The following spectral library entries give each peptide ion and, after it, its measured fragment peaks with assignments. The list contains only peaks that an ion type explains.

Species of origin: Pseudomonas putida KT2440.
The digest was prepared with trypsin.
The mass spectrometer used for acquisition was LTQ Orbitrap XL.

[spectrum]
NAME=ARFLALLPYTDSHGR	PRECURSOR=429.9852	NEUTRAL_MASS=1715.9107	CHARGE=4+
idx	mz	rel_int	label
1	120.080	1542	imm(F)
2	136.075	2859	imm(Y)
3	175.118	2824	y(1)
4	311.479	1759	y(8) 3+
5	456.230	4401	y(4)
6	457.708	729	y(8)-H2O 2+
7	466.714	10000	y(8) 2+
8	559.332	8091	b(5)
9	571.252	2895	y(5)
10	835.367	6227	y(7)
Conf.: 90%

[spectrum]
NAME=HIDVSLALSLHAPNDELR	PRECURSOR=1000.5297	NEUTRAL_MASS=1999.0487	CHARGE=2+
idx	mz	rel_int	label
1	223.155	6164	a(2)
2	251.149	4018	b(2)
3	366.177	2071	b(3)
4	417.245	910	y(3)
5	465.248	3723	b(4)
6	736.405	3692	b(7)
7	743.367	8465	y(6)
8	814.402	7950	y(7)
9	849.471	3869	b(8)
10	875.456	1982	y(16) 2+
11	951.465	8317	y(8)
12	991.524	921	p-H2O 2+
13	1151.579	10000	y(10)
14	1186.649	918	b(11)
15	1257.683	2110	b(12)
16	1264.658	4739	y(11)
17	1335.708	7749	y(12)
18	1535.821	2092	y(14)
Conf.: 99%

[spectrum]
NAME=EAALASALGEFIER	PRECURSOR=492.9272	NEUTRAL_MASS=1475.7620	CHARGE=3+
idx	mz	rel_int	label
1	102.055	2596	a(1)
2	120.081	6599	imm(F)
3	157.134	1278	int. AL-CO
4	159.076	319	int. AS
5	175.119	3394	y(1)
6	185.128	1029	int. AL
7	187.071	771	int. GE
8	272.121	654	b(3)
9	304.160	1636	y(2)
10	367.195	1873	b(4)-H2O
11	417.244	2736	y(3)
12	438.232	324	b(5)-H2O
13	525.266	1719	b(6)-H2O
14	564.314	5816	y(4)
15	693.354	2336	y(5)
16	750.375	10000	y(6)
17	863.457	1003	y(7)
Conf.: 99%